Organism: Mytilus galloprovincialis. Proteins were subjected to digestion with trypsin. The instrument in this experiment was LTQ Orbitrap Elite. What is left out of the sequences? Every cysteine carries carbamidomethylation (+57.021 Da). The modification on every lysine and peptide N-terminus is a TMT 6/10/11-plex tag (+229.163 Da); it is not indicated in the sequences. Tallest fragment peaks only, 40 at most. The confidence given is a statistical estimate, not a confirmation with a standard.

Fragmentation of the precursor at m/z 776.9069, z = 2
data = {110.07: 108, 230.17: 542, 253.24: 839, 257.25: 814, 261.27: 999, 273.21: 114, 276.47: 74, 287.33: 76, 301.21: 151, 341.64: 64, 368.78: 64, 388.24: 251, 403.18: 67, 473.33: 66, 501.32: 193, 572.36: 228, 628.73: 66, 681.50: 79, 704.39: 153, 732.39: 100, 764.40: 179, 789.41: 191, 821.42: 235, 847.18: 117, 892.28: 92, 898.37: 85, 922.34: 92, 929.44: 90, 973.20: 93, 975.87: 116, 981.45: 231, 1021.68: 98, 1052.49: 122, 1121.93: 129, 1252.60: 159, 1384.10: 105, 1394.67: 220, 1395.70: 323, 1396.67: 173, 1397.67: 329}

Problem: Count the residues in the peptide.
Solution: A total of 10 residues.

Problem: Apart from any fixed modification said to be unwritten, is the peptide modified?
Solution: No, there is none to report.

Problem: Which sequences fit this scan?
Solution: ASLACGPMCK
Confidence: secure, 99%
Alternative assignments: nothing close

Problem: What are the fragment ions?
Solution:
  230.17 whole tag
  273.21 a1+
  301.21 b1+
  388.24 b2+
  473.33 a3+
  501.32 b3+
  572.36 b4+
  704.39 a5+
  732.39 b5+
  764.40 y4+
  789.41 b6+
  821.42 y5+
  981.45 y6+
  1052.49 y7+
  1252.60 y9+

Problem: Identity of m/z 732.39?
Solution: The peak at m/z 732.39 is b5+: the first 5 residues (ASLAC), charge 1+.